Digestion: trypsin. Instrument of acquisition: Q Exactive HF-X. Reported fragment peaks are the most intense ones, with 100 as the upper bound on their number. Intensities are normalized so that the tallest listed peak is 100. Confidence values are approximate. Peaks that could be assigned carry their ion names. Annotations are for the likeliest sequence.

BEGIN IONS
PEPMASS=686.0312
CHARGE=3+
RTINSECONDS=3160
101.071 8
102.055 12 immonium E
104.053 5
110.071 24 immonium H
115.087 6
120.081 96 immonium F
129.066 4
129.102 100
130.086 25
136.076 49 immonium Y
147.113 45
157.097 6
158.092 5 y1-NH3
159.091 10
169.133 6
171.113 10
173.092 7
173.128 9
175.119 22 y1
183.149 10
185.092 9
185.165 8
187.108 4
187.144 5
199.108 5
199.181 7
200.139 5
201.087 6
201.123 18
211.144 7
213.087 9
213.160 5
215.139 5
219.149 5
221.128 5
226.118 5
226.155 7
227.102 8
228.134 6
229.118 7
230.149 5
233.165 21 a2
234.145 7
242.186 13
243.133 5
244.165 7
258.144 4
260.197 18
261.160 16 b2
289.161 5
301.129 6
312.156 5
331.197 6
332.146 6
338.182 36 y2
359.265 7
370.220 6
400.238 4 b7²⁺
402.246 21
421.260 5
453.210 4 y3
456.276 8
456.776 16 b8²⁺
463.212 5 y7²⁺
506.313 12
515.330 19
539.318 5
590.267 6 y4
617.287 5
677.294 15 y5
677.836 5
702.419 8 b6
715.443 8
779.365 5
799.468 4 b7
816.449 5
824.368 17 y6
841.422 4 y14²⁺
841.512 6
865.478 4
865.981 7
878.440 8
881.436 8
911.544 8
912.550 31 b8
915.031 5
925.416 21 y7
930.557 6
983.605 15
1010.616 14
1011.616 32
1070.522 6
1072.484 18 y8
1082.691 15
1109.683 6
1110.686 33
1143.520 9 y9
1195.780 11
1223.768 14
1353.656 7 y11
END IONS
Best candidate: FLLKAEPLAFTFSHDYR via the M+1 peak
Assignment confidence: 0.99
Modified residues: none; Theoretical neutral mass: 2054.0625 Da; Bonds covered: 13 of 16; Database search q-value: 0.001